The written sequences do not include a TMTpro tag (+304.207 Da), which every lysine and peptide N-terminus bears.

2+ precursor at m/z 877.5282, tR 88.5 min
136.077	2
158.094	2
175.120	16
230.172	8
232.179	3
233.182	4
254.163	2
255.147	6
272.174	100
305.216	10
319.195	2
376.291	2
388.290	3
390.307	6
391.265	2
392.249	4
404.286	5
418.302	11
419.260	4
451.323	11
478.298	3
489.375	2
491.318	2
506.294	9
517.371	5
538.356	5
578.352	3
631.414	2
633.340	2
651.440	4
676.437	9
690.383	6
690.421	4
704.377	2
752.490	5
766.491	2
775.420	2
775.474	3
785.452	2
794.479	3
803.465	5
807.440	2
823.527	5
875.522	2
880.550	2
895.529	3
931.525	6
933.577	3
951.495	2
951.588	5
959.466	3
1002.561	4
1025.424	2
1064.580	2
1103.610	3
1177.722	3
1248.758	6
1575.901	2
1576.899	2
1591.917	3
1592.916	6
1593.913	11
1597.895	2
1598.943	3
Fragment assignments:
- 305.216: cleaved tag
- 392.249: b1
- 451.323: y1
- 478.298: a2
- 506.294: b2
- 538.356: y2
- 651.440: y3
- 690.383: b4
- 752.490: y4
- 775.474: a5
- 785.452: b5-H2O
- 803.465: b5
- 823.527: y5
- 931.525: b6
- 933.577: y6-H2O
- 951.588: y6
- 1002.561: b7
- 1103.610: b8
- 1248.758: y9
Candidate peptides:
  SNPSIQATLSK	confident, 99%
Theoretical neutral mass: 1753.0231 Da
Precursor error: +10.7 ppm
Protein: CREB-regulated transcription coactivator 3 (Crtc3, Q91X84)
Protein positions: 329-339
Protein's organism: Mus musculus

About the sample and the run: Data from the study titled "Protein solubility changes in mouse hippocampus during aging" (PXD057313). The sample under study is from Mus musculus. Recorded for this sample: run type: fraction series; material: hippocampus; fraction: 6. The proteins underwent trypsin digestion. Precursors were fragmented using HCD; instrument: Orbitrap Exploris 480.